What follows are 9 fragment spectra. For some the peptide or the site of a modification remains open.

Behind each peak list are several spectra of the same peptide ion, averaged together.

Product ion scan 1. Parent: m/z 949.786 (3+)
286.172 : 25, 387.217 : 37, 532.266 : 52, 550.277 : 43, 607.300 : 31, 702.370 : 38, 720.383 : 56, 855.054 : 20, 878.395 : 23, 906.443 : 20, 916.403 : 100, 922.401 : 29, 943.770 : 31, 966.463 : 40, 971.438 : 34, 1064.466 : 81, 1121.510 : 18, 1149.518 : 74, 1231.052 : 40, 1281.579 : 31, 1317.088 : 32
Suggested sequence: TLATYGIN[Deamidated]AVC[Carbamidomethyl]THLGC[Carbamidomethyl]VVPWN[Deamidated]GAENK (likely) / TLATYGIN[Deamidated]AVC[Carbamidomethyl]THLGC[Carbamidomethyl]VVPWNGAEN[Deamidated]K (long shot)
Ion assignments (first sequence): 916.403 [y8] | 1064.466 [y19(2+)] | 1149.518 [y21(2+)] | 720.383 [b7] | 532.266 [b5-H2O] | 550.277 [b5] | 1231.052 [y22(2+)] | 966.463 [b18(2+)] | 702.370 [b7-H2O] | 387.217 [b4] | 971.438 [y17(2+)] | 1317.088 [y24(2+)] | 943.770 [precursor-H2O(3+)] | 607.300 [b6] | 1281.579 [y23(2+)] | 286.172 [b3] | 878.395 [y24(3+)] | 906.443 [b9]

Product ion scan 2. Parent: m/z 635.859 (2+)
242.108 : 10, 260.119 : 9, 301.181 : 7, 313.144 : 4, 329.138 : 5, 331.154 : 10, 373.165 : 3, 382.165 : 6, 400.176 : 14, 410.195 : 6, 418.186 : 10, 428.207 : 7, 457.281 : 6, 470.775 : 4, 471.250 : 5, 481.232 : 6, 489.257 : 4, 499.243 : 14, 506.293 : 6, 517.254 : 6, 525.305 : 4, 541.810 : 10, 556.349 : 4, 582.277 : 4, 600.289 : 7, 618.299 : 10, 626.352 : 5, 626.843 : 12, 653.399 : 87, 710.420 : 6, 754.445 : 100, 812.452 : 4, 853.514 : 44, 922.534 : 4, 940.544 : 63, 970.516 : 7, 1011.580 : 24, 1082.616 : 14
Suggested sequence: STAASVTPVRPGK (near certain)
Matched intensity: 89%
Ion assignments: 754.445 [y7] | 653.399 [y6] | 940.544 [y9] | 853.514 [y8] | 1011.580 [y10] | 499.243 [b6-H2O] | 1082.616 [y11] | 400.176 [b5-H2O] | 626.843 [precursor-H2O(2+)] | 331.154 [b4] | 242.108 [b3-H2O] | 418.186 [b5] | 541.810 [y11(2+)] | 618.299 [b7] | 260.119 [b3] | 600.289 [b7-H2O] | 970.516 [b10] | 301.181 [y3] | 506.293 [y10(2+)] | 457.281 [y4] | 517.254 [b6] | 922.534 [y9-H2O] | 556.349 [y5] | 470.775 [y9(2+)] | 313.144 [b4-H2O] | 489.257 [a6]

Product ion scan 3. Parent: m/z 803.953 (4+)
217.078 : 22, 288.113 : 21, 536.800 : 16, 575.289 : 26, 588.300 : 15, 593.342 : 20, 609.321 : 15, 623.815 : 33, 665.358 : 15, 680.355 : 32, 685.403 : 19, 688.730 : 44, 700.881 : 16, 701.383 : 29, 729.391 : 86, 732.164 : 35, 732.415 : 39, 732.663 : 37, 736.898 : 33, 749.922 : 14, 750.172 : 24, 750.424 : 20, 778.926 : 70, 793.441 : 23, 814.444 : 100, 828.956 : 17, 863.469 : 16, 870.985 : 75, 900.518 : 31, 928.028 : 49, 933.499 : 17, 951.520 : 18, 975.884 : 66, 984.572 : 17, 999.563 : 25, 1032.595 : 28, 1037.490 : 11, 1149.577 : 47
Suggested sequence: SEAPEPTRPAIPILLAVGAIHQHLIQN[Deamidated]GLR (very likely) / SEAPEPTRPAIPILLAVGAIHQHLIQ[Deamidated]NGLR (long shot)
Matched intensity: 80%
Ion assignments (first sequence): 814.444 [y15(2+)] | 729.391 [y13(2+)] | 870.985 [y16(2+)] | 778.926 [y14(2+)] | 1149.577 [b11] | 688.730 [y19(3+)] | 732.415 [y27(4+) iso1] | 732.663 [y27(4+) iso2] | 732.164 [y27(4+)] | 736.898 [b14(2+)] | 623.815 [b12(2+)] | 680.355 [b13(2+)] | 900.518 [y25(3+)] | 701.383 [y6] | 1032.595 [y19(2+)] | 575.289 [b11(2+)] | 999.563 [y28(3+)] | 750.172 [y28(4+) iso1] | 793.441 [b15(2+)] | 217.078 [b2] | 288.113 [b3] | 750.424 [y28(4+) iso2] | 951.520 [y8] | 828.956 [b16(2+)] | 700.881 [y12(2+)] | 588.300 [y5] | 665.358 [y11(2+)] | 749.922 [y28(4+)]

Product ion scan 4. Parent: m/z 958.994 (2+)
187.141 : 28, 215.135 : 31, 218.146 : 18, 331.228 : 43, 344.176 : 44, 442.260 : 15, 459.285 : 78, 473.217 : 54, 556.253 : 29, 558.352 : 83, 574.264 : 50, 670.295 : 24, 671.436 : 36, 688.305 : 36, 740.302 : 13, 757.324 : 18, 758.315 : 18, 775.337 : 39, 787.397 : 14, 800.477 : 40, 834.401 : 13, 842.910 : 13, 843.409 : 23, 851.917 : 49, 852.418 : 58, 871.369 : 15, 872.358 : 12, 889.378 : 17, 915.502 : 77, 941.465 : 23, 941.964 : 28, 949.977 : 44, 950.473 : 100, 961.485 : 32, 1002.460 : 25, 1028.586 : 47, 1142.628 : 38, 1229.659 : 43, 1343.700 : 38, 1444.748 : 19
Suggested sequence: TLEETNSNLDEIVQLAK (near certain)
Matched intensity: 92%
Ion assignments: 950.473 [precursor-NH3(2+)] | 558.352 [y5] | 459.285 [y4] | 915.502 [y8] | 852.418 [y15(2+) iso1] | 473.217 [b4] | 574.264 [b5] | 851.917 [y15(2+)] | 1028.586 [y9] | 344.176 [b3] | 949.977 [precursor-H2O(2+)] | 1229.659 [y11] | 331.228 [y3] | 800.477 [y7] | 775.337 [b7] | 1343.700 [y12] | 1142.628 [y10] | 671.436 [y6] | 688.305 [b6] | 215.135 [b2] | 556.253 [b5-H2O] | 187.141 [a2] | 1002.460 [b9] | 670.295 [b6-H2O] | 843.409 [y15-NH3(2+)] | 1444.748 [y13] | 218.146 [y2] | 758.315 [b7-NH3] | 757.324 [b7-H2O] | 889.378 [b8] | 442.260 [y4-NH3] | 871.369 [b8-H2O] | 787.397 [y14(2+)] | 842.910 [y15-H2O(2+)] | 872.358 [b8-NH3]

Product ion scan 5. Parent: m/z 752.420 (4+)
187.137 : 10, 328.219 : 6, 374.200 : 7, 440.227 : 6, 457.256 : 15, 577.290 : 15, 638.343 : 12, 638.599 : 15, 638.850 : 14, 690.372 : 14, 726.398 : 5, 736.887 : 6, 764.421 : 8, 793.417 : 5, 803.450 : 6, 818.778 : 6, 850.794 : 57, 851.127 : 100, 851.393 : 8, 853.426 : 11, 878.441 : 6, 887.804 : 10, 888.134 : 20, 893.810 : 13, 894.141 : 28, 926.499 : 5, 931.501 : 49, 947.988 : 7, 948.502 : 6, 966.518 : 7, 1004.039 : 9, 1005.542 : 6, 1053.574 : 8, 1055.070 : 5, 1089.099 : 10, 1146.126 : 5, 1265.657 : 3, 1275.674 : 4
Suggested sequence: TILEPYLAVLC[Carbamidomethyl]KQVLEGLLYLHHQR (near certain)
Matched intensity: 70%
Ion assignments: 851.127 [y21(3+) iso1] | 850.794 [y21(3+)] | 931.501 [y23(3+)] | 894.141 [y22(3+) iso1] | 577.290 [y4] | 457.256 [b4] | 690.372 [y5] | 893.810 [y22(3+)] | 853.426 [y6] | 1089.099 [y18(2+)] | 1004.039 [y16(2+)] | 1053.574 [y17(2+)] | 374.200 [int(PYL)] | 966.518 [y7] | 328.219 [b3] | 440.227 [y3] | 726.398 [y18(3+)] | 1275.674 [y21(2+)] | 1265.657 [y10]

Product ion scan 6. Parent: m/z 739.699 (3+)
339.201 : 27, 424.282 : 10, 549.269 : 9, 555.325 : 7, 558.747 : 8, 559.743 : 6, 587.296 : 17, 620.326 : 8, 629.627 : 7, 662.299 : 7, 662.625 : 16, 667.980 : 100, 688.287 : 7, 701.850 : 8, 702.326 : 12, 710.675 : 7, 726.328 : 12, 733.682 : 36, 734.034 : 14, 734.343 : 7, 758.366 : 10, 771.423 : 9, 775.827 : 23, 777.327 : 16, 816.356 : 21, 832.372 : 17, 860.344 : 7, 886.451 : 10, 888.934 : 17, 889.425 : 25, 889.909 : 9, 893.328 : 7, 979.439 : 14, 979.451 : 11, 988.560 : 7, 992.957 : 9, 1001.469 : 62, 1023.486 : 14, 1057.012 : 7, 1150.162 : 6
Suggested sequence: SKPQLIATFN[Deamidated]HYNDAFGHR (near certain)
Matched intensity: 68%
Ion assignments: 667.980 [y17(3+)] | 1001.469 [y17(2+)] | 733.682 [precursor-H2O(3+)] | 339.201 [int(PQL)] | 889.425 [y15(2+) iso1] | 775.827 [y13(2+)] | 816.356 [y7] | 832.372 [y14(2+)] | 888.934 [y15(2+)] | 587.296 [y5] | 734.034 [precursor-NH3(3+)] | 979.439 [y8] | 702.326 [y6] | 758.366 [b13(2+)] | 992.957 [y17-NH3(2+)] | 558.747 [y9(2+)] | 710.675 [y18(3+)] | 1057.012 [y18-NH3(2+)]

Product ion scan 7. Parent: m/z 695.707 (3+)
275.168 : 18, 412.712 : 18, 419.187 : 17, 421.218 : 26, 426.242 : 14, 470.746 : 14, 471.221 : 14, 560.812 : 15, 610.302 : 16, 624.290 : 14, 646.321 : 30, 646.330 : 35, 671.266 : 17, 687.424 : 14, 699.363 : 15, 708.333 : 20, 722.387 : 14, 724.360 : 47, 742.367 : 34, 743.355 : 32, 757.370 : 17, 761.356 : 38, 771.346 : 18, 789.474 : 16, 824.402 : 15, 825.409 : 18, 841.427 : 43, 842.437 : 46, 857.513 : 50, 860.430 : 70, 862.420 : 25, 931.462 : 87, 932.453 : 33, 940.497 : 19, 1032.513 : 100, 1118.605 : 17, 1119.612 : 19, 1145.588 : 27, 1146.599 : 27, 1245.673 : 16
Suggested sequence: QLAGN[Deamidated]GVTVVLTAVDEELGAK (very likely)
Matched intensity: 61%
Ion assignments: 1032.513 [y10] | 931.462 [y9] | 860.430 [y8] | 724.360 [b8-H2O] | 842.437 [b9 iso1] | 841.427 [b9] | 761.356 [y7] | 646.330 [y6] | 742.367 [b8] | 932.453 [y9 iso1] | 743.355 [y7-H2O] | 1146.599 [y11 iso1] | 1145.588 [y11] | 940.497 [b10] | 275.168 [y3] | 824.402 [b9-NH3] | 624.290 [b7-NH3]

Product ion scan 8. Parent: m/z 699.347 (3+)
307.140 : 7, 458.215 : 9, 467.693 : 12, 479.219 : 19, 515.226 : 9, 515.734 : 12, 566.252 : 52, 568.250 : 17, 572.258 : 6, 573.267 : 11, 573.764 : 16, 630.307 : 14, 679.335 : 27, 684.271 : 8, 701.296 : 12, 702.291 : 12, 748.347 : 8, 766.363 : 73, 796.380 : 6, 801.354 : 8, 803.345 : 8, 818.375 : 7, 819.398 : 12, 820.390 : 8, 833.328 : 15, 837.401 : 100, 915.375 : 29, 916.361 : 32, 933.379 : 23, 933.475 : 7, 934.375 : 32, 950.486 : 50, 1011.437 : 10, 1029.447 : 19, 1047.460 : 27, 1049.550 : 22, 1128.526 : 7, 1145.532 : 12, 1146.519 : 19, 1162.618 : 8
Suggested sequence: TGAIDN[Deamidated]EMTIVLASISTAC[Carbamidomethyl]K (near certain)
Matched intensity: 73%
Ion assignments: 837.401 [y8] | 766.363 [y7] | 566.252 [y5] | 950.486 [y9] | 916.361 [b9-H2O] | 934.375 [b9] | 1047.460 [b10] | 679.335 [y6] | 1049.550 [y10] | 1029.447 [b10-H2O] | 1146.519 [b11] | 479.219 [y4] | 833.328 [b8] | 819.398 [y8-H2O] | 702.291 [b7] | 458.215 [b5] | 820.390 [y8-NH3] | 684.271 [b7-H2O] | 748.347 [y7-H2O] | 1162.618 [y11] | 307.140 [y2] | 933.475 [y9-NH3] | 1128.526 [b11-H2O]

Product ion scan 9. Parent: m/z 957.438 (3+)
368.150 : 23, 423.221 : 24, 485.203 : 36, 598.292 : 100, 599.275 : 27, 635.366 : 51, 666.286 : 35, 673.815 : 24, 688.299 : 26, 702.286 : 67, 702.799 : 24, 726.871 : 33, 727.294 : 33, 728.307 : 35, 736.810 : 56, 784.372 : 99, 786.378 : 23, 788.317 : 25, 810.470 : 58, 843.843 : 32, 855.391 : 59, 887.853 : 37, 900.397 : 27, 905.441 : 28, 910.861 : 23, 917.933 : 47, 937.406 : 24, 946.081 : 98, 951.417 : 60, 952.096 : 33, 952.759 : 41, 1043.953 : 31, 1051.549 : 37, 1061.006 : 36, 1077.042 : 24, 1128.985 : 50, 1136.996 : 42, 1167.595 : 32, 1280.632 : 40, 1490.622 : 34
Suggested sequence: SPNWIWADTDDTSTNN[Deamidated]SDTLFEVIK (toss-up) / SPNWIWADTDDTSTN[Deamidated]NSDTLFEVIK (long shot)
Ion assignments (first sequence): 598.292 [b5] | 784.372 [b6] | 951.417 [precursor-H2O(3+)] | 855.391 [b7] | 635.366 [y5] | 1136.996 [y20(2+)] | 1280.632 [y11] | 1051.549 [y9] | 485.203 [b4] | 1043.953 [y19(2+)] | 900.397 [y16(2+)]

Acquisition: Organism of origin: Zea mays. Note that fragmentation was by CID.